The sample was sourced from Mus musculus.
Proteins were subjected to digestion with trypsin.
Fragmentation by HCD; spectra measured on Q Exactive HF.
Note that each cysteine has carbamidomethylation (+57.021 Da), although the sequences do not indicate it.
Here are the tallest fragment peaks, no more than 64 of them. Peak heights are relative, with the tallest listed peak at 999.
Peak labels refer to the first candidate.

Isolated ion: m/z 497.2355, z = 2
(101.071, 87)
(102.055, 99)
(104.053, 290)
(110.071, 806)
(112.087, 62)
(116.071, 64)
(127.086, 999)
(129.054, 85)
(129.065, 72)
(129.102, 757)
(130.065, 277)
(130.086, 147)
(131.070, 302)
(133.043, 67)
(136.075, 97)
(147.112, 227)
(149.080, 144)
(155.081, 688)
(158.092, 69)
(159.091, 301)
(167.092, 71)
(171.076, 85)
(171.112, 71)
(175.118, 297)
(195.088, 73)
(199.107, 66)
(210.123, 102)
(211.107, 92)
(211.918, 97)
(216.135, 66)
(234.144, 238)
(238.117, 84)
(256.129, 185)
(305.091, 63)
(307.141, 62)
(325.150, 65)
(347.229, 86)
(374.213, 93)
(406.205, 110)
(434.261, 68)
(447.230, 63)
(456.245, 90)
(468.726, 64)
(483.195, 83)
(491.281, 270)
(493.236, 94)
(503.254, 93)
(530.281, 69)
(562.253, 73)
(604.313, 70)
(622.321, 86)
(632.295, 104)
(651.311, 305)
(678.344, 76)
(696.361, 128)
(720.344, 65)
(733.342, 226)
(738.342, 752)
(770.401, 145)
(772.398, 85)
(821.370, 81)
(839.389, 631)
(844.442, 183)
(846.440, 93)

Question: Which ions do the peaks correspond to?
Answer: {"127.086": "a2", "129.102": "y1-H2O", "130.086": "y1-NH3", "133.043": "Imm-C(cam)", "147.112": "y1", "155.081": "b2", "171.112": "internal-PT-CO", "199.107": "internal-PT", "216.135": "y2-H2O", "234.144": "y2", "238.117": "b3-H2O", "256.129": "b3", "305.091": "internal-SCG", "325.150": "b4-H2O", "347.229": "y3", "434.261": "y4", "468.726": "y9++", "491.281": "y5", "651.311": "y6", "738.342": "y7", "839.389": "y8"}

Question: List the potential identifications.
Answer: {"GPTSCGSLSK": "very high, 99%"}

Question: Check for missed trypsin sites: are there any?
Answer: None.

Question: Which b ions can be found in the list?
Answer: b2 and b3.

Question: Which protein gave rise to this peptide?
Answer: Rho guanine nucleotide exchange factor 6 (Arhgef6, Q8K4I3), residues 548 to 557.

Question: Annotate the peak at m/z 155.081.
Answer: m/z 155.081 is b2: the first 2 residues (GP), charge 1+.